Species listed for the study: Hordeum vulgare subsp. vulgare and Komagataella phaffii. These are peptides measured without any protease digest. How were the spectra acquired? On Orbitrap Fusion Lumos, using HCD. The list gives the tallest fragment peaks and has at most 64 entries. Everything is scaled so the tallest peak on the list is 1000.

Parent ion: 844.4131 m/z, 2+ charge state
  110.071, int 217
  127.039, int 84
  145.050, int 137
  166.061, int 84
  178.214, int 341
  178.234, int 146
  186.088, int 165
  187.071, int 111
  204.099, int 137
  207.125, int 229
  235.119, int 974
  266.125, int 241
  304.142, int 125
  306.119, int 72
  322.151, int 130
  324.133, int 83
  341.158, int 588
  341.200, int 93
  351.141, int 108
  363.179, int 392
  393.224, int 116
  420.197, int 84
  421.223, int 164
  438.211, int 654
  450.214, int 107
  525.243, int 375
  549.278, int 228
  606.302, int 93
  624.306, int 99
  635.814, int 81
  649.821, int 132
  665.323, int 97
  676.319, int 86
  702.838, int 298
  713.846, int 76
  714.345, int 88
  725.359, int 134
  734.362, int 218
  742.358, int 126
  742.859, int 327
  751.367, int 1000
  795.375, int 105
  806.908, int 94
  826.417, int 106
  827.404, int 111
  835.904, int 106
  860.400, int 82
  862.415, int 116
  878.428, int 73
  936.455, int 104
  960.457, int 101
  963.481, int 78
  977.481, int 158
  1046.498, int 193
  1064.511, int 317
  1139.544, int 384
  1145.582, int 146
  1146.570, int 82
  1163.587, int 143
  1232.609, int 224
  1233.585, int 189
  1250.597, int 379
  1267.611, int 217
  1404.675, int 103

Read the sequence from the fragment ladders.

Converting the precursor at m/z 844.4131 (2+) to neutral mass gives 1686.812 Da.

y series (read from the C-terminus; start 19.018, water plus a proton):
y2 204.099: +185.081 = a gap that could be A + N, or G + Q
y3 341.158: +137.059 = H
y4 438.211: +97.053 = P
y5 525.243: +87.032 = S
y6 624.306: +99.063 = V
y7 725.359: +101.053 = T
y8 826.417: +101.058 = T
y(n) 1139.544: +313.127 = an unassigned stretch
y(n) 1267.611: +128.067 = Q
y(n) 1404.675: +137.064 = H
Last y ion to MH+: 283.14 = a gap that could be P + W

b series, N-terminal end first, starting from the mass of a proton (1.007):
b(n) 421.223: +420.216 = an unassigned stretch
b(n) 549.278: +128.055 = Q
b(n) 606.302: +57.024 = G
b(n) 734.362: +128.060 = Q
b(n) 862.415: +128.053 = Q
b(n) 963.481: +101.066 = T
b(n) 1064.511: +101.030 = T
b(n) 1163.587: +99.076 = V

Together the steps give [283.14 Da]HQGQQTTVSPH[185.081 Da], with each open stretch written as its mass.

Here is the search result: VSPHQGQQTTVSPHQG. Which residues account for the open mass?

The gap of 283.14 is VSP, calculated 283.153.
The gap of 185.081 is QG, calculated 185.080.
Peptide mass: 1686.807 Da (calculated).

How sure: 99%
Ions assigned: y14^2+ (751.367); internal-PH (235.119); y4 (438.211); y3 (341.158); internal-PHQ (363.179); y11 (1139.544); b12 (1250.597); y5 (525.243); b14^2+ (742.859); b10 (1064.511); y13^2+ (702.838); internal-HQ (266.125); internal-PH-28 (207.125); b5 (549.278); b12-18 (1232.609); b7 (734.362); imm(H) (110.071); y12 (1267.611); b10-18 (1046.498); b12-17 (1233.585); y2-18 (186.088); b4 (421.223); b11-18 (1145.582); b11 (1163.587); y2 (204.099); y7 (725.359); internal-SPH (322.151); y14-18^2+ (742.358); internal-SPH-18 (304.142); a4 (393.224); b8 (862.415); y2-17 (187.071); internal-SPHQ (450.214); parent-17^2+ (835.904); y8 (826.417); y9-18 (936.455); y13 (1404.675); y6 (624.306); b13-18^2+ (665.323); b15^2+ (806.908); b6 (606.302); internal-PHQGQQ (676.319); y4-18 (420.197); y3-17 (324.133); b11-17 (1146.570); b9 (963.481)